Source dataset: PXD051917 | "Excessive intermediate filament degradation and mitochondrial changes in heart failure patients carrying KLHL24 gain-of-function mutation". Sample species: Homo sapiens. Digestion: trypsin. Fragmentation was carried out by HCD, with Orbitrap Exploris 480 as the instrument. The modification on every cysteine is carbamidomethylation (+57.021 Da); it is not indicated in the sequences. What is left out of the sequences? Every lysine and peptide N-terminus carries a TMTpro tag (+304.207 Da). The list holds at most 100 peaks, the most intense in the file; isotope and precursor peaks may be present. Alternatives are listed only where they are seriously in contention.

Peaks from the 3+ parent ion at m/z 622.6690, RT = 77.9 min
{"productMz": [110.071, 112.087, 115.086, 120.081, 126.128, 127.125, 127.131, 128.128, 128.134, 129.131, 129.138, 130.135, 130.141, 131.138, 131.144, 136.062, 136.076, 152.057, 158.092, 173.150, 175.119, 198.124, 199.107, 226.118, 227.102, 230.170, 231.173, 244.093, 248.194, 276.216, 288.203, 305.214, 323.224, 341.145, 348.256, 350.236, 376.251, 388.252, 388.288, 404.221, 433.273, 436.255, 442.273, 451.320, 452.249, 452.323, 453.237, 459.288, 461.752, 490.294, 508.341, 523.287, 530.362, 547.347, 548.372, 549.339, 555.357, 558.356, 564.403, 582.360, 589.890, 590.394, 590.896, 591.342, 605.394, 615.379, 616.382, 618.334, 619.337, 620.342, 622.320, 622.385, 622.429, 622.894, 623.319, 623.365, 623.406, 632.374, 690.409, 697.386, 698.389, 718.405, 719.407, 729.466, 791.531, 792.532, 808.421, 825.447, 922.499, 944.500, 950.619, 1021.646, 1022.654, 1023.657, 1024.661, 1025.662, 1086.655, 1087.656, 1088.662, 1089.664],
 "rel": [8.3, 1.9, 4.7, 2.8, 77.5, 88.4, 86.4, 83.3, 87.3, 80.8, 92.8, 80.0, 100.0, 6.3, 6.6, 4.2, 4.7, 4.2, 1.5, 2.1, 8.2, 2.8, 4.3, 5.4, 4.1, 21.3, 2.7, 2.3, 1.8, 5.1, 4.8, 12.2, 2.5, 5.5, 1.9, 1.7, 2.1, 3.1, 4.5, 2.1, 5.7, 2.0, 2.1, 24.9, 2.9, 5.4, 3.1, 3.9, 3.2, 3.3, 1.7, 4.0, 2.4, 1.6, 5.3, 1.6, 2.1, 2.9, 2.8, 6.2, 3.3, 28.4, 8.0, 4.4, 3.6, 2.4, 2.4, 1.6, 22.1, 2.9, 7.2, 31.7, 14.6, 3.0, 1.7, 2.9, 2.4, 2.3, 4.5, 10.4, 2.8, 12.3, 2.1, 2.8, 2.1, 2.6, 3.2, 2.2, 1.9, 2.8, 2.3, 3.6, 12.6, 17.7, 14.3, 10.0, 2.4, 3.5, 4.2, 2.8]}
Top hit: QGEVPEPQDMK (almost certain)
Modified residues: only the fixed ones
Molecular formula: C68[13C]14H134N16[15N]4O26S
Termini: one end was not made by the enzyme
Fragment assignments:
126.128 → reporter ion
127.125 → reporter ion
127.131 → reporter ion
128.128 → reporter ion
128.134 → reporter ion
129.131 → reporter ion
129.138 → reporter ion
130.135 → reporter ion
130.141 → reporter ion
131.138 → reporter ion
131.144 → reporter ion
305.214 → intact tag
341.145 → int. PQD
404.221 → y(4)-H2O++
433.273 → b(1)
451.320 → y(1)
452.323 → y(1) 13C
453.237 → y(5)-NH3++
461.752 → y(5)++
490.294 → b(2)
582.360 → y(2)
591.342 → a(3)
619.337 → b(3)
620.342 → b(3) 13C
690.409 → a(4)
697.386 → y(3)
698.389 → y(3) 13C
718.405 → b(4)
719.407 → b(4) 13C
808.421 → y(4)-NH3
825.447 → y(4)
922.499 → y(5)
944.500 → b(6)